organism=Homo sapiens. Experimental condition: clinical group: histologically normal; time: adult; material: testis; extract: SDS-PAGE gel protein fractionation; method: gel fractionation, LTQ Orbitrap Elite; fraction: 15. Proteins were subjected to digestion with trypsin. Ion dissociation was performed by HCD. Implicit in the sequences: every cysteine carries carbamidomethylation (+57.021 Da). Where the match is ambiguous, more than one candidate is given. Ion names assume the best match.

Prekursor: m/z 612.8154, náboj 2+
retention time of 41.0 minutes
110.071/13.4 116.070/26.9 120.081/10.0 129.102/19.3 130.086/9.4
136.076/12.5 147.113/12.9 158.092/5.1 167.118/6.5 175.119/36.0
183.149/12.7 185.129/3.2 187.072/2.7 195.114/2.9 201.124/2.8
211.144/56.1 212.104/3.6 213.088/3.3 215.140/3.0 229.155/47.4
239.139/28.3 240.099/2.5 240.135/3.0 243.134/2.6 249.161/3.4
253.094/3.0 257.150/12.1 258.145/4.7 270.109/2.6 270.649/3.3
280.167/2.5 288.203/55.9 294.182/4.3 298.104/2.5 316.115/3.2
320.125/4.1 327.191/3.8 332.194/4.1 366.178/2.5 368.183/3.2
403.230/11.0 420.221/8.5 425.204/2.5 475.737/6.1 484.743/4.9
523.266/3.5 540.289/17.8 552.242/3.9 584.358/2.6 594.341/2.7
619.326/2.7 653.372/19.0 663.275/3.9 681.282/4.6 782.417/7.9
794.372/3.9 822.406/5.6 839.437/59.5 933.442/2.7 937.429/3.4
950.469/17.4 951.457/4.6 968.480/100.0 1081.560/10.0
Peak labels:
  968.480 y_8
  839.437 y_7
  288.203 y_2
  229.155 a_2
  175.119 y_1
  239.139 b_2-H2O
  116.070 a_1
  653.372 y_5
  540.289 y_4
  950.469 y_8-H2O
  110.071 imm(H)
  257.150 b_2
  403.230 y_3
  1081.560 y_9
  420.221 y_7++
  782.417 y_6
  475.737 y_8-H2O++
  822.406 b_7
  158.092 y_1-NH3
  484.743 y_8++
  951.457 y_8-NH3
  327.191 y_5++
  523.266 y_4-NH3
  937.429 b_8
  316.115 internal-EGE
  368.183 b_3-H2O
  253.094 internal-HD
  215.140 internal-LE-CO
  187.072 internal-EG
  243.134 internal-LE
  425.204 b_4-H2O
  366.178 internal-LHD
  298.104 internal-EGE-H2O
Shortlist:
#1 (+42.01)-TLEGELHDLR | 0.99
PTMs: acetylation on the N-terminus; Chemical formula: C52H85N15O19; Calculated monoisotopic mass: 1223.6146 Da; Precursor mass error: +1.3 ppm; Share of listed intensity explained: 71%; Protein's organism: Homo sapiens; Neutral mass: 1223.616 Da; Order not shown by the fragments: none